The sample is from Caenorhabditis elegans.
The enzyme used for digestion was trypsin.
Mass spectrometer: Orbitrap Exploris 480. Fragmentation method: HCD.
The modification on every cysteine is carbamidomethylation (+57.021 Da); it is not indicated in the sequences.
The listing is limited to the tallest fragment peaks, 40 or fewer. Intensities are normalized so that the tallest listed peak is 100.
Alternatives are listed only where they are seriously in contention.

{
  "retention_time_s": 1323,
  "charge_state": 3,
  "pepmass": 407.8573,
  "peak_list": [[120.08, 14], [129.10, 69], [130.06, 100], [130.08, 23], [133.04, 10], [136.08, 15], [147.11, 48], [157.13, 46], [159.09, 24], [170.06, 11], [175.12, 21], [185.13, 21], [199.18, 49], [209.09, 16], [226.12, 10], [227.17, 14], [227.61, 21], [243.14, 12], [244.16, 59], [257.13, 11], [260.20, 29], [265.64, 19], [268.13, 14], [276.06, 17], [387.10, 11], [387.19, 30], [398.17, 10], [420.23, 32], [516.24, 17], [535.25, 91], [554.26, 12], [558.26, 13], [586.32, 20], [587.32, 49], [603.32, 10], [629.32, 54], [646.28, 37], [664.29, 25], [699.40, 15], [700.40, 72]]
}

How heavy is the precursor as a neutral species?
(m/z − 1.00728) × 3 = 1220.550 Da.

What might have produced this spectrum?
NKEWEDCLK
Confidence: high

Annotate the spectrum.
y1-H2O 129.10, y1-NH3 130.08, imm(C(cam)) 133.04, y1 147.11, imm(W) 159.09, b2-NH3 226.12, y2 260.20, y4++ 268.13, y3 420.23, y4 535.25, y8++ 554.26, b4 558.26, y5-H2O 646.28, y5 664.29

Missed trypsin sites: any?
Missed sites: 1, after K2.